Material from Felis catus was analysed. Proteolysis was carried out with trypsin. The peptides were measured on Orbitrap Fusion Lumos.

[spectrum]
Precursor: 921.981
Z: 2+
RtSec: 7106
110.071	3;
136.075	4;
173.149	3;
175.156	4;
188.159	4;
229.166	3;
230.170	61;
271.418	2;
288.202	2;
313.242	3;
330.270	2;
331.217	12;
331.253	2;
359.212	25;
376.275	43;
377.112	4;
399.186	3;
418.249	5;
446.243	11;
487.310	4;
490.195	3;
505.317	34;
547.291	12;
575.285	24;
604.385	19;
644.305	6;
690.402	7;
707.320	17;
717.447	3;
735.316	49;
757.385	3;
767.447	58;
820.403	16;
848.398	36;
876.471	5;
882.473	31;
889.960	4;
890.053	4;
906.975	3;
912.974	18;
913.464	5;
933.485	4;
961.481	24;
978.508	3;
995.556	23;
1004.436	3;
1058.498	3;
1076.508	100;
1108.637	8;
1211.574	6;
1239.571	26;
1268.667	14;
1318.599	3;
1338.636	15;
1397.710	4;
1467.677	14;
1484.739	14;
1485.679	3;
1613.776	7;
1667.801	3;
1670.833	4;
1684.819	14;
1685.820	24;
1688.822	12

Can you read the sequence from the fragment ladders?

Converting the precursor at m/z 921.981 (2+) to neutral mass gives 1841.947 Da.

Start at 19.018 (water plus a proton) and follow the y series from the C-terminus:
y1 376.275: +357.257 = K(+229.16)
y2 505.317: +129.042 = E
y3 604.385: +99.068 = V
y4 767.447: +163.062 = Y
y5 882.473: +115.026 = D
y6 995.556: +113.083 = L/I
y7 1108.637: +113.081 = L/I
y8 1268.667: +160.030 = C(+57.02)
y9 1397.710: +129.043 = E
y10 1484.739: +87.029 = S
Gap between the last y ion and the whole peptide (MH+): 358.22 = E with the terminal +229.16

b series, read from the N-terminus, starting from a proton (1.007):
b1 359.212: +358.205 = E with the terminal +229.16
b2 446.243: +87.031 = S
b3 575.285: +129.042 = E
b4 735.316: +160.031 = C(+57.02)
b5 848.398: +113.082 = L/I
b6 961.481: +113.083 = L/I
b7 1076.508: +115.027 = D
b8 1239.571: +163.063 = Y
b9 1338.636: +99.065 = V
b10 1467.677: +129.041 = E
Beyond the last b ion, up to the whole peptide (MH+, less water): 357.27 = K(+229.16)

Assigned peptide [TMT6plex]-ESEC[Carbamidomethyl]IIDYVEK[TMT6plex], theoretical mass 1841.949 Da. Note that the steps do not separate L from I.

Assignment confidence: 99%
Annotation:
ion	m/z
y1 +K[TMT6plex]	376.275
y2 +E	505.317
y3 +V	604.385
y4 +Y	767.447
y5 +D	882.473
y6 +I	995.556
y7 +I	1108.637
y8 +C[Carbamidomethyl]	1268.667
y9 +E	1397.710
y10 +S	1484.739
b1 +[TMT6plex]-E	359.212
b2 +S	446.243
b3 +E	575.285
b4 +C[Carbamidomethyl]	735.316
b5 +I	848.398
b6 +I	961.481
b7 +D	1076.508
b8 +Y	1239.571
b9 +V	1338.636
b10 +E	1467.677
y2-H2O	487.310
b7-H2O	1058.498
a1	331.217
a2	418.249
a3	547.291
a4	707.320
a5	820.403
a6	933.485
a8	1211.574
prec-H2O²⁺	912.974
prec-NH3²⁺	913.464
SEC[Carbamidomethyl] internal	377.112
SEC[Carbamidomethyl]I internal	490.195
immonium Y	136.075
whole tag	230.170